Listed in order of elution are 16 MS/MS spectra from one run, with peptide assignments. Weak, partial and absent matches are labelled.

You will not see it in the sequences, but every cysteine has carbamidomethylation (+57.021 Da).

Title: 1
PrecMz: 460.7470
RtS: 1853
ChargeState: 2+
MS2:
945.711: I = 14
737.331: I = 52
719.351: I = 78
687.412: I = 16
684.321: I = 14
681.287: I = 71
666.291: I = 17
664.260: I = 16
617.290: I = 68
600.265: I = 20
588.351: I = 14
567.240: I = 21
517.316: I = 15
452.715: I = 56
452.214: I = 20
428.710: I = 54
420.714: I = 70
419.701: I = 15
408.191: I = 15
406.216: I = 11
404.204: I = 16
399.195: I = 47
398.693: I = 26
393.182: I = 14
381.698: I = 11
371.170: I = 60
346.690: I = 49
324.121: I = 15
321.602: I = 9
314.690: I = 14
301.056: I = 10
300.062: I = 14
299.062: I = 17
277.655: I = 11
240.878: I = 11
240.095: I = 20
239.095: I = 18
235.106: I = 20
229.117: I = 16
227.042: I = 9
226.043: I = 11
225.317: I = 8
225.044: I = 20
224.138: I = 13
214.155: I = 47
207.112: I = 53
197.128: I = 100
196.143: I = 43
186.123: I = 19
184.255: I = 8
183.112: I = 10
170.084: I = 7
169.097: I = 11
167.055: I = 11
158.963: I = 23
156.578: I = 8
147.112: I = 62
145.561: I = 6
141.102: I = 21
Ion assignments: nothing assigned
ID: unknown

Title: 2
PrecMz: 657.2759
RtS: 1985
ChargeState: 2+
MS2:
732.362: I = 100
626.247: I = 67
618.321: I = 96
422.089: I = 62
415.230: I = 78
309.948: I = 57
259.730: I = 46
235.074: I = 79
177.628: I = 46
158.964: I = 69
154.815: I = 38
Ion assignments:
235.074 b2
618.321 y6
732.362 y7
ID: M(ox)SAM(ox)ENATNNAK - 0.90
Modifications: oxidation on M1 and oxidation on M4
Molecular formula: C49H84N16O22S2
Matched intensity: 37%
Bond coverage: 3 of 11
Residues whose order the peaks leave open: M1-S2, A3-E5, A7-K12

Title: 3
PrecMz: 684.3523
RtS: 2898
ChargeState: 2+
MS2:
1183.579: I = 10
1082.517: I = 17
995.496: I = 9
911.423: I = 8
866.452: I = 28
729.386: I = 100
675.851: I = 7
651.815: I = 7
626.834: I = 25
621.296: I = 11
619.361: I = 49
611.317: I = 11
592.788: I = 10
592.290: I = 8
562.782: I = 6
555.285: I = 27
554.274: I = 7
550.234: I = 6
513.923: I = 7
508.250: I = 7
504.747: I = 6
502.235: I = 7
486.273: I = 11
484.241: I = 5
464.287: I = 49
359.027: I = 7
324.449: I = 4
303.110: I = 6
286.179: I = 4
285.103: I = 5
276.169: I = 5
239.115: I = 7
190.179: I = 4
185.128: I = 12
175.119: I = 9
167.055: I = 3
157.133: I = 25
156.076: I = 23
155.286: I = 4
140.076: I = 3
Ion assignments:
157.133 a2
175.119 y1
185.128 b2
286.179 b3
484.241 b5-H2O
486.273 y4-NH3
592.290 y10^2
592.788 y10^2+i
621.296 b6-H2O
729.386 y6
866.452 y7
995.496 y8
1082.517 y9
1183.579 y10
ID: ALTSEHPEQSLR - 0.99
Modifications: none
Molecular formula: C57H94N18O21
Matched intensity: 46%
Bond coverage: 6 of 11
Residues whose order the peaks leave open: A1-L2, P7-L11

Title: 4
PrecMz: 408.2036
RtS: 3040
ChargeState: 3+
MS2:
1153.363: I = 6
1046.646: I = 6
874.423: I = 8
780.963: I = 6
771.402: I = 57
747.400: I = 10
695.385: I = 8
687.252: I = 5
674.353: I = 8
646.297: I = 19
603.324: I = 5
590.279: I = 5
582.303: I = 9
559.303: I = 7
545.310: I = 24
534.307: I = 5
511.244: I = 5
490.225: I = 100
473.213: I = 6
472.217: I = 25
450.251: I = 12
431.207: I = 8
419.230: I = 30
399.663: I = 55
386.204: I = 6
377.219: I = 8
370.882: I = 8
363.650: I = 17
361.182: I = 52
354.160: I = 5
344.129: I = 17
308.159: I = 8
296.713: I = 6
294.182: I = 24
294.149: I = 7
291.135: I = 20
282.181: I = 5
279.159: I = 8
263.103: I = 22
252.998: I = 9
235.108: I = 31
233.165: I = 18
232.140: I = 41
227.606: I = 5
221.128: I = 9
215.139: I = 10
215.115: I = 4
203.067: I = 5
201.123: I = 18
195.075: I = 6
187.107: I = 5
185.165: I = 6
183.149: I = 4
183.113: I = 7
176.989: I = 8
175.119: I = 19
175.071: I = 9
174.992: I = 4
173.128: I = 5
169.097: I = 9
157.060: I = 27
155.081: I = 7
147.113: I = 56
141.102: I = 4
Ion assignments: nothing assigned
ID: unknown

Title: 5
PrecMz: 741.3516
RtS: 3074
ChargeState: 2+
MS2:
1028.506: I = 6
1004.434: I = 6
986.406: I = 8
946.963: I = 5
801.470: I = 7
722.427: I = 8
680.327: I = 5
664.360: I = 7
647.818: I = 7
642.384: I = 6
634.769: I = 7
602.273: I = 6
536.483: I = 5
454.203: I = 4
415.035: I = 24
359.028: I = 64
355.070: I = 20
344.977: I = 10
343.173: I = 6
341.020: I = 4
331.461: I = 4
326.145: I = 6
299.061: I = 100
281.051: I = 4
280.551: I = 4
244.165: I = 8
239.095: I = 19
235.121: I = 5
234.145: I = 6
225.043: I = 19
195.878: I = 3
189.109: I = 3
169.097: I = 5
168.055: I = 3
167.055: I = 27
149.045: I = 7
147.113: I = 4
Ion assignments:
147.113 y1
234.145 y2
326.145 b3
454.203 b4
1004.434 b10
1028.506 y10
ID: STHQYSGTAAMLSK - 0.65

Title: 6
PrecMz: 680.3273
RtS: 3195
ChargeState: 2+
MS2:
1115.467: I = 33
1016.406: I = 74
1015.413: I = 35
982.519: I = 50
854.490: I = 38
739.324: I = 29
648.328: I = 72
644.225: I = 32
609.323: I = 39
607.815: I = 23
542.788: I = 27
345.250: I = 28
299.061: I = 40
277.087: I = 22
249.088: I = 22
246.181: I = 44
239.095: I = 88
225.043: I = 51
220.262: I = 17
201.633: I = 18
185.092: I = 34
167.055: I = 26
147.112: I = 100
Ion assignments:
147.112 y1
246.181 y2
249.088 a2
277.087 b2
345.250 y3
644.225 b5
648.328 parent-CH4SO^2
982.519 y8
1015.413 b8
ID: M(ox)ETEHIEEVVK - 0.98
Modifications: oxidation on M1
Molecular formula: C57H94N14O22S
Matched intensity: 43%
Bond coverage: 6 of 10
Residues whose order the peaks leave open: M1-E2, E4-H5, I6-E8

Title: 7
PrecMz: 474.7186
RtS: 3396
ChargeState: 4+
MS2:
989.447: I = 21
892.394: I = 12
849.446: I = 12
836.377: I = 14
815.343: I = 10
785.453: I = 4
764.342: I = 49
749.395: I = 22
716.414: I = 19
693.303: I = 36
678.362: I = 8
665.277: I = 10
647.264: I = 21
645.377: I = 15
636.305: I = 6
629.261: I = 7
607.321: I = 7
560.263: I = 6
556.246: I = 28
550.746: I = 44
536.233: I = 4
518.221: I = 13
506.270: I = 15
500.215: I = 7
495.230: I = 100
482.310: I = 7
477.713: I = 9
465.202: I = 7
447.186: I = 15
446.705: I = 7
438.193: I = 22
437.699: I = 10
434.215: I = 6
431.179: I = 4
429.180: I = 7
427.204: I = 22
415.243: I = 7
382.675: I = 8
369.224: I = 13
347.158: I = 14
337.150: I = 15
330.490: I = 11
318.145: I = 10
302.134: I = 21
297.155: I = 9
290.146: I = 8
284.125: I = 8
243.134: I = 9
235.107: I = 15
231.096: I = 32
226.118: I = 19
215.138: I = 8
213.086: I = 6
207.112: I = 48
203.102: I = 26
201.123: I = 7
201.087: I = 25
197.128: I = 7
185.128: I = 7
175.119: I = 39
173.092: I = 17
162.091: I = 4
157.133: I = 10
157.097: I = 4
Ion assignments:
173.092 internal-EA-CO
175.119 y1
201.087 internal-EA
203.102 internal-TE-CO
207.112 a2
213.086 internal-TE-H2O
215.138 internal-EI-CO
226.118 internal-PQ
231.096 internal-TE
235.107 b2
243.134 internal-EI
284.125 internal-TEA-H2O
290.146 y2
297.155 internal-PQA
302.134 internal-TEA
318.145 b3-H2O
330.490 y8^3
347.158 y5^2
382.675 y6^2
427.204 y3
431.179 internal-TEAE
434.215 internal-PQAH
437.699 y7-H2O^2
438.193 y7-NH3^2
446.705 y7^2
447.186 b4-H2O
465.202 b4
495.230 y8^2
518.221 b5-H2O
536.233 b5
550.746 y9-H2O^2
556.246 y4
647.264 b6-H2O
665.277 b6
693.303 y5
764.342 y6
892.394 y7
989.447 y8
ID: SFTEAEIEPQAHEHDR - 0.99
Modifications: none
Molecular formula: C80H118N24O30
Matched intensity: 76%
Bond coverage: 12 of 15
Residues whose order the peaks leave open: S1-F2, T3-E4, I7-E8

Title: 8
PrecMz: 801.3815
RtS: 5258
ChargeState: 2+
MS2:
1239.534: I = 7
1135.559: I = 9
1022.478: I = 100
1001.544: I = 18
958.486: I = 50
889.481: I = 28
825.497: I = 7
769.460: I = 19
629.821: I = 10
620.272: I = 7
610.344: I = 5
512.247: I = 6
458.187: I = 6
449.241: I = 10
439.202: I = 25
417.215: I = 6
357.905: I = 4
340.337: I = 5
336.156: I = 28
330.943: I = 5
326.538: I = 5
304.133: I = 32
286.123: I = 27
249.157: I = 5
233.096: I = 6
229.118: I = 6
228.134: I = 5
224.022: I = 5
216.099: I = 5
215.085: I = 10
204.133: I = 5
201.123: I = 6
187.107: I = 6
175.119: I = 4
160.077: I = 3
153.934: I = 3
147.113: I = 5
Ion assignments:
147.113 y1
187.107 y2-NH3
204.133 y2
215.085 b2-H2O
233.096 b2
286.123 b3-H2O
304.133 b3
336.156 internal-TAY
449.241 internal-TAYL
458.187 internal-PASSD
958.486 y10-CH4SO
1022.478 y10
1135.559 y11
ID: MTAYLPASSDM(ox)TIGK - 0.90
Modifications: oxidation on M11
Molecular formula: C68H112N16O24S2
Matched intensity: 60%
Bond coverage: 6 of 14
Residues whose order the peaks leave open: M1-T2, P6-I13

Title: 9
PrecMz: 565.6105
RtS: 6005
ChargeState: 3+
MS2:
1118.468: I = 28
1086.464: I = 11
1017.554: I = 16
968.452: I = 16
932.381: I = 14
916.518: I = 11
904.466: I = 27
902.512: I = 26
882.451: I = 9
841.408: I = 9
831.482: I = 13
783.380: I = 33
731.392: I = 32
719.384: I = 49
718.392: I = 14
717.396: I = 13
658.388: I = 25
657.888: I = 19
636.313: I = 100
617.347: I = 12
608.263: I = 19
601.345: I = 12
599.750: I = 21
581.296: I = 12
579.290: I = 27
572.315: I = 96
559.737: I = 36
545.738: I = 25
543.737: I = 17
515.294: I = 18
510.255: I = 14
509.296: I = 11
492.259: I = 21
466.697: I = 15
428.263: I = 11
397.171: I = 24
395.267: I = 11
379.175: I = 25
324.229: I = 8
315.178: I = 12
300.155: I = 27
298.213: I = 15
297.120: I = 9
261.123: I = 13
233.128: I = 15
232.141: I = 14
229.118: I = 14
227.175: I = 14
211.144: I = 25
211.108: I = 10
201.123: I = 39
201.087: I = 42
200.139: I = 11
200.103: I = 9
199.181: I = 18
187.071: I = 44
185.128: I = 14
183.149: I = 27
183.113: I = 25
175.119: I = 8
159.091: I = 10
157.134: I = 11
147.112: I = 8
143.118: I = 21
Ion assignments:
175.119 y1
201.123 a2
211.108 b2-H2O
229.118 b2
232.141 y2
300.155 internal-GEL
315.178 y3-CH4SO
379.175 y3
397.171 b4-H2O
428.263 y4-CH4SO
492.259 y4
510.255 b5-H2O
515.294 y5-CH4SO
572.315 y6-CH4SO
579.290 y5
581.296 b6-H2O
636.313 y6
719.384 y7-CH4SO
783.380 y7
841.408 b9
904.466 y10-CH4SO
968.452 y10
ID: EVGELAQGGAFGSIM(ox)GR - 0.99
Modifications: oxidation on M15
Molecular formula: C71H115N21O25S
Matched intensity: 45%
Bond coverage: 10 of 16
Residues whose order the peaks leave open: E1-V2, G3-Q7

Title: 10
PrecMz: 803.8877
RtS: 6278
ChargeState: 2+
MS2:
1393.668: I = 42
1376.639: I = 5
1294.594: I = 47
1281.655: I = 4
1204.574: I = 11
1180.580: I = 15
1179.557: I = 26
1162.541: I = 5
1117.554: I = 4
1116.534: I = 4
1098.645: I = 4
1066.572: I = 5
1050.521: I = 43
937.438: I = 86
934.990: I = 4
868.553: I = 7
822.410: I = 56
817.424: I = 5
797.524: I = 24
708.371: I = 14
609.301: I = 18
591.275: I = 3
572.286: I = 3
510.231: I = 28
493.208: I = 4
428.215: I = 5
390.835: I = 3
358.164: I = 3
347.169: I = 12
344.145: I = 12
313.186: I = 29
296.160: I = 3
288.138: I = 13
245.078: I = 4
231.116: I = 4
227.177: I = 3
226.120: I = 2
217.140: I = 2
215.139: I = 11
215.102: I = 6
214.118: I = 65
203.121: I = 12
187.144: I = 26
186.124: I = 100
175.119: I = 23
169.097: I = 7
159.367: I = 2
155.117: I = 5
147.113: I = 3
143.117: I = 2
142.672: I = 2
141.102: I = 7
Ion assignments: nothing assigned
ID: no reliable match

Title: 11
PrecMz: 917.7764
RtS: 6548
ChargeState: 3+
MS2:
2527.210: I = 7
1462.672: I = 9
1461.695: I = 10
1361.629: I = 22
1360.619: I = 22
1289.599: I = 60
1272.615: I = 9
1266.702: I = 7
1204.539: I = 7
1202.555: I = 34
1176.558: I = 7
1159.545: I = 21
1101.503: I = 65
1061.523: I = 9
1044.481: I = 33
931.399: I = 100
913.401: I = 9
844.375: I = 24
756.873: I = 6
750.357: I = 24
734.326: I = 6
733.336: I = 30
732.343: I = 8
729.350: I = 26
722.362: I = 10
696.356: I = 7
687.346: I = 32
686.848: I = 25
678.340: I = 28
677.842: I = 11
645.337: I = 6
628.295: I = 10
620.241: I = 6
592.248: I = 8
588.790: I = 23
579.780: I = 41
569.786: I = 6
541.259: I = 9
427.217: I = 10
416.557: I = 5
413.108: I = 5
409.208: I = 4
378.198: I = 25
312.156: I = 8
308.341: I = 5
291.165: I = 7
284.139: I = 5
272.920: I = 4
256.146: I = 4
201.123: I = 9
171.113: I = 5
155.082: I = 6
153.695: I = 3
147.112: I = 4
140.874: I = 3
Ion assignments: nothing assigned
ID: none found

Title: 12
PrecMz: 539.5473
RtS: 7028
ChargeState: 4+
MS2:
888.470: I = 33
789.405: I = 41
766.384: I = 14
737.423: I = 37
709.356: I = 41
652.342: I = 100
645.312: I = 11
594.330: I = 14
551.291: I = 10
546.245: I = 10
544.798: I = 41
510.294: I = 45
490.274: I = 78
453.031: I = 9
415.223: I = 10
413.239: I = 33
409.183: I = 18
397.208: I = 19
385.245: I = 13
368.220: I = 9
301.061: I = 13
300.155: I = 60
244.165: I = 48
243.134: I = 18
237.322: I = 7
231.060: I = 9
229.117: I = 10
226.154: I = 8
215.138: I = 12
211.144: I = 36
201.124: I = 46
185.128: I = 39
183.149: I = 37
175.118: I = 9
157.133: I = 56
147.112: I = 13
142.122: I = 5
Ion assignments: nothing assigned
ID: no peptide assigned

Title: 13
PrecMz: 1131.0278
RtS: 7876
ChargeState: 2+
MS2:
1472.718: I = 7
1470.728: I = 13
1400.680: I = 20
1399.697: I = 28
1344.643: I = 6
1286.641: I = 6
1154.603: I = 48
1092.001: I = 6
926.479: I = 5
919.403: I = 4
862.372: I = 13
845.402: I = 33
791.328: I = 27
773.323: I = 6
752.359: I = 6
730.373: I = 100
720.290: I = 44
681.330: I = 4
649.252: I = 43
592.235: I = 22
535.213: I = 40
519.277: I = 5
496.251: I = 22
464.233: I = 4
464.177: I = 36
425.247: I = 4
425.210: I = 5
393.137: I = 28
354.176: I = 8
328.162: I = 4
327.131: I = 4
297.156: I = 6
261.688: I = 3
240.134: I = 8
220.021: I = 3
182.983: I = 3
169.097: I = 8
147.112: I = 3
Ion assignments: nothing assigned
ID: no peptide assigned

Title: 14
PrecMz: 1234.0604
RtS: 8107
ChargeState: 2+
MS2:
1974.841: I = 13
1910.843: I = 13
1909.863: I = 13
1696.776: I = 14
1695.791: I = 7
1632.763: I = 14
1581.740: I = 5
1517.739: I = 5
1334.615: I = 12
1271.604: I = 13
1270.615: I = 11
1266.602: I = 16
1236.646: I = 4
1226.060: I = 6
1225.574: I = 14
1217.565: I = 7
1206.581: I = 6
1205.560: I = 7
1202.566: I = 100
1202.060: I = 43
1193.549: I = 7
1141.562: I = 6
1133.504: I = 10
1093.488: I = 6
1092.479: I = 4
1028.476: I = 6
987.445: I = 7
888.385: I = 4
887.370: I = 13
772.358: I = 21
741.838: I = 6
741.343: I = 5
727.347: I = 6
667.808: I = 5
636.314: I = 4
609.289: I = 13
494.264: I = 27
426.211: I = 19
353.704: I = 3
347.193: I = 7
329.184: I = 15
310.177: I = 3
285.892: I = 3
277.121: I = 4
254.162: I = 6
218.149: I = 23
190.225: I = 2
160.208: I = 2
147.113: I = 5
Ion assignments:
147.113 y1
218.149 y2
254.162 b2
329.184 y3-H2O
347.193 y3
426.211 b4
494.264 y4
609.289 y5
667.808 b12^2
727.347 b7
741.343 b13^2
772.358 y6
887.370 y7
987.445 b17^2
1028.476 b10-CH4SO
1092.479 b10
1133.504 y9
1141.562 b11-CH4SO
1202.060 parent-CH4SO^2
1202.566 parent-CH4SO^2+i
1205.560 b11
1270.615 b12-CH4SO
1334.615 b12
1695.791 b15
1909.863 b17-CH4SO
ID: RPGDTAEM(ox)AFLEFVDYDFEAK - 0.99
Modifications: oxidation on M8
Molecular formula: C111H159N25O37S
Matched intensity: 69%
Bond coverage: 14 of 20
Residues whose order the peaks leave open: R1-P2, G3-D4, T5-E7, M8-F10

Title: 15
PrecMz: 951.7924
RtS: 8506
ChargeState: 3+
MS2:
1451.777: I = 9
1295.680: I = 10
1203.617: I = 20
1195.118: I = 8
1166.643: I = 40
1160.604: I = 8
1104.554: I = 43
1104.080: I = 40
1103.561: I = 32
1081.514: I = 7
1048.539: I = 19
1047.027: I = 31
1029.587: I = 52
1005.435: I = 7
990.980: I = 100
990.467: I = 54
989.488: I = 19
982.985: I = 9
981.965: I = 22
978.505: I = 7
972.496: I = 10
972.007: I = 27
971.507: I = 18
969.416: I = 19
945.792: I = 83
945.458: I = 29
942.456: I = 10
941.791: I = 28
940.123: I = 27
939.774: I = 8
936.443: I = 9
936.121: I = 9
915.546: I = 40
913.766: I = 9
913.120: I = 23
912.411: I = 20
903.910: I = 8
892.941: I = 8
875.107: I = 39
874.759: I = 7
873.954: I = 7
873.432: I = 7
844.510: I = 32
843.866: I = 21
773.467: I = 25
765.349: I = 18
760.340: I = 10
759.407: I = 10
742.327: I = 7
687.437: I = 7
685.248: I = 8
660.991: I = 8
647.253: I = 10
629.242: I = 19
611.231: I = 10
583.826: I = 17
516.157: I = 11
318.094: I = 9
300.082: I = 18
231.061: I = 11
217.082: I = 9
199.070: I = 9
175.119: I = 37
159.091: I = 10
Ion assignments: nothing assigned
ID: unidentified

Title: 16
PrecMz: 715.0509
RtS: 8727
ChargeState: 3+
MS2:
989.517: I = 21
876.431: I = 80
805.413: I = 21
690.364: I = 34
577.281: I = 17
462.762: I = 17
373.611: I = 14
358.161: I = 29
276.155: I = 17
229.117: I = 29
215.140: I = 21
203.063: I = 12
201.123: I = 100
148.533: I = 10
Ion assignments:
201.123 a2
229.117 b2
276.155 y2
358.161 b3
577.281 y5
690.364 y6
876.431 y8
989.517 y9
ID: DIEIINTELLLADLDSVEK - 0.90
Modifications: none
Molecular formula: C94H159N21O35
Matched intensity: 77%
Bond coverage: 7 of 18
Residues whose order the peaks leave open: D1-I2, I4-L10, A12-D13, D15-V17, E18-K19

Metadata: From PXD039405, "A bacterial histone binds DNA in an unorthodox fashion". Recorded for this sample: organism: Bdellovibrio bacteriovorus; material: cells; extract: whole cell extract; method: Q Exactive, HCD, 120 min gradient. Proteolytic enzyme: trypsin. Fragmentation: HCD.